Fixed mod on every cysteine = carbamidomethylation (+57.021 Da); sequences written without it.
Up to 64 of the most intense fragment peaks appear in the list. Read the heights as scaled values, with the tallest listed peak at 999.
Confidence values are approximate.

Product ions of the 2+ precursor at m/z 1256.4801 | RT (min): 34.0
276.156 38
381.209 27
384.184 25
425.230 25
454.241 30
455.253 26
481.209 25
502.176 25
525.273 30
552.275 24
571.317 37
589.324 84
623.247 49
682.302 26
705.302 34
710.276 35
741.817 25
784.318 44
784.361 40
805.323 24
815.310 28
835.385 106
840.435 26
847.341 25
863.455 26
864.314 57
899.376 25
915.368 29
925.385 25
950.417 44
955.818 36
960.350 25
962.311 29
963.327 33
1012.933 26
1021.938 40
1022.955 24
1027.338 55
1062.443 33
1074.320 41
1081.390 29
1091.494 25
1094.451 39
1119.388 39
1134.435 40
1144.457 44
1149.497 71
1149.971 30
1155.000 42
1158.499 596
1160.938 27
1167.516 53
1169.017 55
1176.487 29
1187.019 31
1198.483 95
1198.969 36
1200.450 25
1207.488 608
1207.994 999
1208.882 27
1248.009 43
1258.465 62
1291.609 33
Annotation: y2 276.156 | y5 589.324 | y7 835.385 | y8 950.417 | b5 623.247 | b8 962.311 | y5-H2O 571.317 | y9-NH3 1062.443 | b4-H3PO4 454.241 | b5-H3PO4 525.273 | b8-H3PO4 864.314 | b20-H3PO4^2 1134.435 | precursor-H3PO4^2 1207.488 | precursor-H3PO4^2+i 1207.994
Best candidate: RES(ph)VAS(ph)GDDRAEEDMDEAIEK, 90%
Molecular formula: C92H152N28O48P2S | Theoretical neutral mass: 2510.9510 Da | Precursor error: -2.1 ppm | Intensity explained: 49% | Backbone bonds with an ion: 6 of 20 | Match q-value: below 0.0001 | Source protein: Microtubule-associated protein 1B (MAP1B, P46821) | Order not shown by the fragments: R1-A5, S6-D8, D9-E13, M15-D16, E17-I19, E20-K21

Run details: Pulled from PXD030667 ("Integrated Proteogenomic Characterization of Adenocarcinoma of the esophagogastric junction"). Sample species: Homo sapiens. Proteins were digested with trypsin. The peptides were measured on autoflex.